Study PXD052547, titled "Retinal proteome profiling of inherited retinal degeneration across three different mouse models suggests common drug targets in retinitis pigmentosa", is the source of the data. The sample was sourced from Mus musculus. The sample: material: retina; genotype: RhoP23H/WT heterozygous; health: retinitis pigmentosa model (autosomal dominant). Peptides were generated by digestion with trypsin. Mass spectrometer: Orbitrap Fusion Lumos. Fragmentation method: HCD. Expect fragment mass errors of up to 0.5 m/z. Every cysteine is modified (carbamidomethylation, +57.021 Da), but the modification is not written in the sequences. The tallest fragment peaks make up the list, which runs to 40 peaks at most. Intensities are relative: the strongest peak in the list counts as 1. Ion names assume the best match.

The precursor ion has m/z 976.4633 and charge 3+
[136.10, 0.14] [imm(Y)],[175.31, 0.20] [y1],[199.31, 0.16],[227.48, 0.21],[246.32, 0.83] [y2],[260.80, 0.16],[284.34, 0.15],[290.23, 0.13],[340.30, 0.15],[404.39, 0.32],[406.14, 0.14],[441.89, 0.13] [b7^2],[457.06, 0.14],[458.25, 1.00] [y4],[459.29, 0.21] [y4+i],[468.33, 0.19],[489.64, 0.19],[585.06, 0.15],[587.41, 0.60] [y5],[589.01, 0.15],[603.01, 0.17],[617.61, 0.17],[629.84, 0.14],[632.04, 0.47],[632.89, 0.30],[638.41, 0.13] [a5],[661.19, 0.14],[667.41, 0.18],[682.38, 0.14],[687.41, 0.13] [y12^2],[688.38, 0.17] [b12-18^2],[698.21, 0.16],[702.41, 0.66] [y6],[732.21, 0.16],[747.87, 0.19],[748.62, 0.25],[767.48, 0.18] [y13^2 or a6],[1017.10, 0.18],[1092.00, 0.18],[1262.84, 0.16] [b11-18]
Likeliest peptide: YPNKYESIIATLCENLDSLDEPDAR selected as M+1
ID confidence: uncertain
Other contenders: YPN[+0.9840]KYESIIATLCENLDSLDEPDAR (outside chance); YPNKYESIIATLCEN[+0.9840]LDSLDEPDAR (outside chance)
Protein match: AP-2 complex subunit beta (Ap2b1, Q9DBG3)
Position in protein: 421-445
Taxon: Mus musculus